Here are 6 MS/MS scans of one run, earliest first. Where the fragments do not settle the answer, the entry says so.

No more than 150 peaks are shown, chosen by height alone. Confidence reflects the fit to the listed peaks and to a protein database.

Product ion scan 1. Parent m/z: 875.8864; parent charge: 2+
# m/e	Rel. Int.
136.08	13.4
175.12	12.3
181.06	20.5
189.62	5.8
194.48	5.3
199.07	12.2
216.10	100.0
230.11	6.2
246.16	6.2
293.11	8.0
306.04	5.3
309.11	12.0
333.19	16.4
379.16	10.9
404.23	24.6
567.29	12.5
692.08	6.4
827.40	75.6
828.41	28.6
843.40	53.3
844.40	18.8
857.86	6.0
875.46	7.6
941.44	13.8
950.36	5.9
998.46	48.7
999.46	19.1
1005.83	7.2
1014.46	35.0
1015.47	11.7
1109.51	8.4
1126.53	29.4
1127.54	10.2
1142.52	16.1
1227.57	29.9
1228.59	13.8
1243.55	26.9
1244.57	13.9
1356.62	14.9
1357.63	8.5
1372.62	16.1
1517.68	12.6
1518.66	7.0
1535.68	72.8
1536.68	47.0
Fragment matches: no ion series assigned
Proposed sequence: unknown

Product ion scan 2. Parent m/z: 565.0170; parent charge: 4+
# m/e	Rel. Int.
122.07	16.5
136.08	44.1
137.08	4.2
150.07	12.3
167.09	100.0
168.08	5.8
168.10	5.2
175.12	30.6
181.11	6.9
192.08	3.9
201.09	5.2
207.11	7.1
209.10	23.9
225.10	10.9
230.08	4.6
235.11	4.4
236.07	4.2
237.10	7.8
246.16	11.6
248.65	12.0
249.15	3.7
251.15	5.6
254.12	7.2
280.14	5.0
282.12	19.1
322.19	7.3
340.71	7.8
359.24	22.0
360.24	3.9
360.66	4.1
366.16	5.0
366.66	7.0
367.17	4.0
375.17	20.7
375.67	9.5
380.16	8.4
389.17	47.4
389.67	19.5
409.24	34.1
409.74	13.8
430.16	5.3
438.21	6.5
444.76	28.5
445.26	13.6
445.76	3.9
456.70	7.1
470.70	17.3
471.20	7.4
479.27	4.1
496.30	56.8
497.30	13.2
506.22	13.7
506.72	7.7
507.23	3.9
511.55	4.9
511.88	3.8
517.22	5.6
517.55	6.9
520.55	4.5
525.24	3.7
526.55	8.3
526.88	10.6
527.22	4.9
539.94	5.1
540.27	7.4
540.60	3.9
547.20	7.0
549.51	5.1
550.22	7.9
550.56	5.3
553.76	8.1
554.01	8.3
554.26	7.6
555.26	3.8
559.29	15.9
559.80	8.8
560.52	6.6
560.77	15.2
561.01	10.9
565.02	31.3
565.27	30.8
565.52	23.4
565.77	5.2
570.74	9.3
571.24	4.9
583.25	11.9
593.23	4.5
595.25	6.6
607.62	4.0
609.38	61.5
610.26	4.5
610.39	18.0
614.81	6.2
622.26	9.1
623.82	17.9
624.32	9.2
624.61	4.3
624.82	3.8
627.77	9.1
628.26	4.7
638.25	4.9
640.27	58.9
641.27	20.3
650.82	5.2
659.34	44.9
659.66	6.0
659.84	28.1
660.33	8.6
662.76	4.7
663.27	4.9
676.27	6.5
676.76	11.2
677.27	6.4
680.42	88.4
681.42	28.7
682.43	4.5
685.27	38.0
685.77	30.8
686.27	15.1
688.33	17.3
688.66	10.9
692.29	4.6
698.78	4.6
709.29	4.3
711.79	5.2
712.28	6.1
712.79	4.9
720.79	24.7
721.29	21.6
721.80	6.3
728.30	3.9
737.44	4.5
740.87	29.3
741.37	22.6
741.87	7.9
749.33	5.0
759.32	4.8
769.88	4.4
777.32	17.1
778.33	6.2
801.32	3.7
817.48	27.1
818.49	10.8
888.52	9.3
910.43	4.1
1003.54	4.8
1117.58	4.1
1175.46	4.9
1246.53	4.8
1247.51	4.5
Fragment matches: y1 +R = 175.12 | y2 +A = 246.16 | y3 +L = 359.24 | y4 +H = 496.30 | y4^2+ = 248.65 | y5 +L = 609.38 | y6 +A = 680.42 | y6^2+ = 340.71 | y7 +H = 817.48 | y7^2+ = 409.24 | y8 +A = 888.52 | y8^2+ = 444.76 | y9 +D = 1003.54 | y10 +N = 1117.58 | y10^2+ = 559.29 | y11^2+ +E = 623.82 | y12^2+ +A = 659.34 | y13^2+ +Y = 740.87 | y14^3+ +H = 539.94 | y16^2+ +SD = 910.43 | y19^3+ +SGV = 688.33 | b2 +H(cam)S = 282.12 | b4 +GV = 438.21 | b5 +S = 525.24 | b6 +D = 640.27 | b7 +H = 777.32 | b7^2+ = 389.17 | b8^2+ +Y = 470.70 | b9^2+ +A = 506.22 | b10^2+ +E = 570.74 | b11^2+ +N = 627.77 | b12^2+ +D = 685.27 | b13^2+ +A = 720.79 | b14^3+ +H = 526.55 | b15^3+ +A = 550.22 | y4-NH3 = 479.27 | y11-H2O^2+ = 614.81 | y12-NH3^2+ = 650.82 | b5-H2O = 507.23 | b6-H2O = 622.26 | b7-H2O = 759.32 | b7-H2O^2+ = 380.16 | b12-H2O^2+ = 676.27 | b12-NH3^2+ = 676.76 | b13-H2O^2+ = 711.79 | b13-NH3^2+ = 712.28 | a1 = 167.09 | a2 = 254.12 | a7 = 749.33 | precursor-H2O^4+ = 560.52 | precursor-NH3^4+ = 560.77 | precursor^4+ = 565.02 | int(AH-CO) = 181.11 | int(AE) = 201.09 | int(YA-CO) = 207.11 | int(AH) = 209.10 | int(ND) = 230.08 | int(YA) = 235.11 | int(LH) = 251.15 | int(AHA) = 280.14 | int(HAL) = 322.19 | int(AEND) = 430.16 | Y immonium = 136.08 | Y immonium M+1 = 137.08 | a1 M+1 = 168.10 | y4^2+ M+1 = 249.15 | y3 M+1 = 360.24 | b7^2+ M+1 = 389.67 | y7^2+ M+1 = 409.74 | y8^2+ M+1 = 445.26 | y8^2+ M+2 = 445.76 | b8^2+ M+1 = 471.20 | y4 M+1 = 497.30 | b9^2+ M+1 = 506.72 | b14^3+ M+1 = 526.88 | b14^3+ M+2 = 527.22 | y14^3+ M+1 = 540.27 | y14^3+ M+2 = 540.60 | b15^3+ M+1 = 550.56 | y10^2+ M+1 = 559.80 | precursor-NH3^4+ M+1 = 561.01 | precursor^4+ M+1 = 565.27 | precursor^4+ M+2 = 565.52 | precursor^4+ M+3 = 565.77 | b10^2+ M+1 = 571.24 | y5 M+1 = 610.39 | y11^2+ M+1 = 624.32 | y11^2+ M+2 = 624.82 | y12^2+ M+1 = 659.84 | y6 M+1 = 681.42 | y6 M+2 = 682.43 | b12^2+ M+1 = 685.77 | b12^2+ M+2 = 686.27 | b13-NH3^2+ M+1 = 712.79 | b13^2+ M+1 = 721.29 | b13^2+ M+2 = 721.80 | y13^2+ M+1 = 741.37 | y13^2+ M+2 = 741.87 | b7 M+1 = 778.33 | y7 M+1 = 818.49
Proposed sequence: H(cam)SGVSDHYAENDAHALHLAR
Posterior probability: 55%
Lower-ranked matches: (cam)-HSGVSDHYAENDAHALHLAR - 10%
These differ only in where the modification sits.

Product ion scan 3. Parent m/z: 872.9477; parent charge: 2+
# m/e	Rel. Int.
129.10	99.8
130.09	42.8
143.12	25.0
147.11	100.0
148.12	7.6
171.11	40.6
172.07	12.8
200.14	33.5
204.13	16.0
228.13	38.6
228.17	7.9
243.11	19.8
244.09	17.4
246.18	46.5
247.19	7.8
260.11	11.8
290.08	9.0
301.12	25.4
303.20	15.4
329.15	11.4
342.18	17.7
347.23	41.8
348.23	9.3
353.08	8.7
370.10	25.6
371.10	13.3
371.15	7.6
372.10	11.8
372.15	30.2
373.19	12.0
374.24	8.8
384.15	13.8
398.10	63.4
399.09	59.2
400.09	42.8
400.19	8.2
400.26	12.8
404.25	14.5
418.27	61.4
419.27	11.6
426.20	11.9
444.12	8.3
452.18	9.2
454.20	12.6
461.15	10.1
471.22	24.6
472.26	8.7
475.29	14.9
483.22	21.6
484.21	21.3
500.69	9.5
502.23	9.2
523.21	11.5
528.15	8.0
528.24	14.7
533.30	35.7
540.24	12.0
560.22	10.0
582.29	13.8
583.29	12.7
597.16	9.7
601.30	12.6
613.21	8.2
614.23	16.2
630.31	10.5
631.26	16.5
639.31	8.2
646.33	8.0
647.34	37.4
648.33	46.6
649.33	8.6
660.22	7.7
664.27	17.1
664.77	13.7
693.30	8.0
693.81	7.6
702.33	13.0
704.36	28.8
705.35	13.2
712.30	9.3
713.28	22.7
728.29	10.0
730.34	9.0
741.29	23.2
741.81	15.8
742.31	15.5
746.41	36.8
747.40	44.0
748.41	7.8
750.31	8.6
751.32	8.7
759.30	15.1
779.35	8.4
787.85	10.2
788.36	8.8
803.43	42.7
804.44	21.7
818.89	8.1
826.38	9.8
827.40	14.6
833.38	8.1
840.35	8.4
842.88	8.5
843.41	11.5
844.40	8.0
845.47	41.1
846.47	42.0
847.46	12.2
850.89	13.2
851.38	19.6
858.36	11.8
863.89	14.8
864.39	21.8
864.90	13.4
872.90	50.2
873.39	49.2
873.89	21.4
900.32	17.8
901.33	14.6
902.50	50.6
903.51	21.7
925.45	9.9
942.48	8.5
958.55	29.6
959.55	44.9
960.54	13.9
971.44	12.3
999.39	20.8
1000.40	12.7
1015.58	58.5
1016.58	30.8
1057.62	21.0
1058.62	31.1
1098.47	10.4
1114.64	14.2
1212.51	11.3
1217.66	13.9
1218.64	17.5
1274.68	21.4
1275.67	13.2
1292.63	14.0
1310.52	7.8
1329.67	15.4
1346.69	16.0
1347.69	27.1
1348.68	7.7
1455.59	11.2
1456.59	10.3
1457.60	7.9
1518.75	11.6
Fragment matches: no ion series assigned
Proposed sequence: unknown

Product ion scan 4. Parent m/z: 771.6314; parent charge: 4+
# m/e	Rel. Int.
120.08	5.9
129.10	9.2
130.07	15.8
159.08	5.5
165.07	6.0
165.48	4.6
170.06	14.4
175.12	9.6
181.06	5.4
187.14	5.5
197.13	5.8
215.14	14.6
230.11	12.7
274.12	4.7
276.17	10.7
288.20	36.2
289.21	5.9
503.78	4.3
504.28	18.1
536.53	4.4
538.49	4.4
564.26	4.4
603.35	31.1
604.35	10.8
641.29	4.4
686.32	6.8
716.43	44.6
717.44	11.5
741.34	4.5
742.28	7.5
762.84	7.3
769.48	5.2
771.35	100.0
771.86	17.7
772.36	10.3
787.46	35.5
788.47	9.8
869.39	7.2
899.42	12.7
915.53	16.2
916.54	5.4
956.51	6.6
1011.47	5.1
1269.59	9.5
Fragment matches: y1 +R = 175.12 | y2 +L = 288.20 | y4 +TD = 504.28 | y5 +V = 603.35 | y6 +L = 716.43 | y7 +A = 787.46 | y8 +Q = 915.53 | b2 +LT = 215.14 | b2-H2O = 197.13 | a2 = 187.14 | int(TQ) = 230.11 | F immonium = 120.08 | y2 M+1 = 289.21 | y5 M+1 = 604.35 | y6 M+1 = 717.44 | y7 M+1 = 788.47 | y8 M+1 = 916.54
Proposed sequence: LTTQINTSSQEFKNN(deam)QANM(ox)QALVTDLR via the M+1 peak
Posterior probability: 20%
Lower-ranked matches: LTTQIN(deam)TSSQEFKNNQANM(ox)QALVTDLR via the M+1 peak - 20%; LTTQINTSSQEFKN(deam)NQANM(ox)QALVTDLR via the M+1 peak - 20%; LTTQINTSSQEFKNNQAN(deam)M(ox)QALVTDLR via the M+1 peak - 15%

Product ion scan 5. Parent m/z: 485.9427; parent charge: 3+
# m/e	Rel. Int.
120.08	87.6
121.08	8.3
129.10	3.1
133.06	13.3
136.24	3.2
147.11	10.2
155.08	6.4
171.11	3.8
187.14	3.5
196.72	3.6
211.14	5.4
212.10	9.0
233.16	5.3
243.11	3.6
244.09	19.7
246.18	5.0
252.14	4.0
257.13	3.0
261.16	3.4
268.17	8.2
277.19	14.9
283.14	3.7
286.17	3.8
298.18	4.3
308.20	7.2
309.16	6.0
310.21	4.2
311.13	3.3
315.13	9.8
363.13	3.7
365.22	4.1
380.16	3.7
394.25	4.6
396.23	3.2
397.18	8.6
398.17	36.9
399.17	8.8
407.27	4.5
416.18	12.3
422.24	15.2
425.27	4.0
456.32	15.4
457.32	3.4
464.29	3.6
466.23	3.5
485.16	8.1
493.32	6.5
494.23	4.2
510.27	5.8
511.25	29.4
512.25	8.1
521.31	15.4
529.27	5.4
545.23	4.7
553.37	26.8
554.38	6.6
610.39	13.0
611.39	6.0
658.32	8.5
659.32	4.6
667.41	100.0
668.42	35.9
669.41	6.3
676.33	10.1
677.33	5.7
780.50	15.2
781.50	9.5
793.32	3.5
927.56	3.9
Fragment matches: y1 +K = 147.11 | y2 +V = 246.18 | y4 +PL = 456.32 | y5 +P = 553.37 | y5^2+ = 277.19 | y6 +G = 610.39 | y7 +G = 667.41 | y8 +L = 780.50 | y9 +F = 927.56 | y9^2+ = 464.29 | b2 +N(deam)Q = 244.09 | b3 +A = 315.13 | b4 +T = 416.18 | b5 +I = 529.27 | b6 +F = 676.33 | y1-H2O = 129.10 | b4-H2O = 398.17 | b5-H2O = 511.25 | b6-H2O = 658.32 | int(GP) = 155.08 | int(LG) = 171.11 | int(PL) = 211.14 | int(GGP) = 212.10 | int(IF-CO) = 233.16 | int(GPP) = 252.14 | int(IF) = 261.16 | int(PPL) = 308.20 | int(GGPP) = 309.16 | int(PLV) = 310.21 | int(GPPL) = 365.22 | int(PPLV) = 407.27 | F immonium = 120.08 | F immonium M+1 = 121.08 | b4-H2O M+1 = 399.17 | y4 M+1 = 457.32 | b5-H2O M+1 = 512.25 | y5 M+1 = 554.38 | y6 M+1 = 611.39 | y7 M+1 = 668.42 | b6 M+1 = 677.33 | y8 M+1 = 781.50
Proposed sequence: N(deam)QATIFLGGPPLVK
Posterior probability: 95%
Mods: deamidation on N1
Elemental formula: C68H110N16O19
Calculated mass: 1454.8133 Da
Precursor error: -4.8 ppm
Bonds covered: 11 of 13
From protein: Propionyl CoA carboxylase beta subunit (lpg1827, Q5ZUH1)
Residues whose order the peaks leave open: N1-Q2, P11-L12

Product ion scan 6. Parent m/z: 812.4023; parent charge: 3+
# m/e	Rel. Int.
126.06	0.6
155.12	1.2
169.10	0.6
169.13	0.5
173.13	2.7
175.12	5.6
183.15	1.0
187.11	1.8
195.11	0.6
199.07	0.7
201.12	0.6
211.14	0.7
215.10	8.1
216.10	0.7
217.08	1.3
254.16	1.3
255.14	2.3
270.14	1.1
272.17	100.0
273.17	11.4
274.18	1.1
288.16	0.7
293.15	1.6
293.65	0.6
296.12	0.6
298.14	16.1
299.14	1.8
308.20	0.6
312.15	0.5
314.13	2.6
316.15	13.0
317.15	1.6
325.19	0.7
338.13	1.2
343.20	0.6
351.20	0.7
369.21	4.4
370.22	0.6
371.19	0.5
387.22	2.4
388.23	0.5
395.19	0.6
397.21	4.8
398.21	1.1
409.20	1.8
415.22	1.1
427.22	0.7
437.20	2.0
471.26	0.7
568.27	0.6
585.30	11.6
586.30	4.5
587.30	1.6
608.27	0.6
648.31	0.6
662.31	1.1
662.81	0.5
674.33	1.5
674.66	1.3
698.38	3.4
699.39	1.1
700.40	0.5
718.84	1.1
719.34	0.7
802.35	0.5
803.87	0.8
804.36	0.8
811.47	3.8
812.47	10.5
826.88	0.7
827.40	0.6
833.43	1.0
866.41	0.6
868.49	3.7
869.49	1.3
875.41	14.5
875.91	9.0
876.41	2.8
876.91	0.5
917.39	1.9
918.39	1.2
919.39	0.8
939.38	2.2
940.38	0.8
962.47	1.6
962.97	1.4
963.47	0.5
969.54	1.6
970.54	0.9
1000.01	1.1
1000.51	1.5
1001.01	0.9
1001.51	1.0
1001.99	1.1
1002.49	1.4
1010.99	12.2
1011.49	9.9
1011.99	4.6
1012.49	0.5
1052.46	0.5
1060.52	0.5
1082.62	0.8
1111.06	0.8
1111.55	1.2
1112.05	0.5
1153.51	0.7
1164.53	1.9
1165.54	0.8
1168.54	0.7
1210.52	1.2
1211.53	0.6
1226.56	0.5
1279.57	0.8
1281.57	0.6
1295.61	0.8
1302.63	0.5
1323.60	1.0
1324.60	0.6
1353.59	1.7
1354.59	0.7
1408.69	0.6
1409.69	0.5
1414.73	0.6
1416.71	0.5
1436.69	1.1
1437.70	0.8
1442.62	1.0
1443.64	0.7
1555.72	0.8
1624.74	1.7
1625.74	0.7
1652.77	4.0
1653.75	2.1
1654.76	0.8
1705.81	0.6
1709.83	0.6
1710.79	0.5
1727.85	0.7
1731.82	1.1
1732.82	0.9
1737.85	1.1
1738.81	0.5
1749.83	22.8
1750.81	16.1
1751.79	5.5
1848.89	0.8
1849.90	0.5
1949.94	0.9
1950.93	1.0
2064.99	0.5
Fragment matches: y1 +R = 175.12 | y2 +P = 272.17 | y5 +PTD = 585.30 | y5^2+ = 293.15 | y6 +I = 698.38 | y8 +GI = 868.49 | y9 +T = 969.54 | y10 +L = 1082.62 | y17^2+ = 962.47 | y18^2+ +P = 1010.99 | y19^2+ +V = 1060.52 | y20^2+ +T = 1111.06 | b2 +VD = 215.10 | b3 +T = 316.15 | b4 +V = 415.22 | b12 = 1353.59 | b15 +LTG = 1624.74 | y2-H2O = 254.16 | y2-NH3 = 255.14 | y5-NH3 = 568.27 | y18-H2O^2+ = 1001.99 | b3-H2O = 298.14 | b4-H2O = 397.21 | a2 = 187.11 | a3 = 288.16 | a4 = 387.22 | int(TV-CO) = 173.13 | int(PL-CO) = 183.15 | int(PP) = 195.11 | int(DT-H2O) = 199.07 | int(TV) = 201.12 | int(PL) = 211.14 | int(DT) = 217.08 | int(PTD-H2O) = 296.12 | int(PPL) = 308.20 | int(PTD) = 314.13 | int(IPTD) = 427.22 | int(PPLY) = 471.26 | int(PPLYD(na)) = 608.27 | b2 M+1 = 216.10 | y2 M+1 = 273.17 | y2 M+2 = 274.18 | y5^2+ M+1 = 293.65 | b3-H2O M+1 = 299.14 | b3 M+1 = 317.15 | a4 M+1 = 388.23 | b4-H2O M+1 = 398.21 | y5 M+1 = 586.30 | y5 M+2 = 587.30 | y6 M+1 = 699.39 | y8 M+1 = 869.49 | y17^2+ M+1 = 962.97 | y17^2+ M+2 = 963.47 | y9 M+1 = 970.54 | y18-H2O^2+ M+1 = 1002.49 | y18^2+ M+1 = 1011.49 | y18^2+ M+2 = 1011.99 | y18^2+ M+3 = 1012.49 | b12 M+1 = 1354.59 | b15 M+1 = 1625.74
Proposed sequence: VDTVPPLYDSEDLTGIIPTDPR + a sodium ion in place of a proton (+21.982 Da) (site open)
Posterior probability: 90%
From protein: Propionyl CoA carboxylase beta subunit (lpg1827, Q5ZUH1)

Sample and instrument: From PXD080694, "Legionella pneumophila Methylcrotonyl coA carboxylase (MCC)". Species listed for the study: Legionella pneumophila subsp. pneumophila and Legionella pneumophila subsp. pneumophila str. Philadelphia 1. Conditions of this sample: strain: Philadelphia 1 (ATCC 33152); extract: StrepXT affinity purification, SDS-PAGE gel band. Protein cleavage by trypsin. Measured on Orbitrap Exploris 240.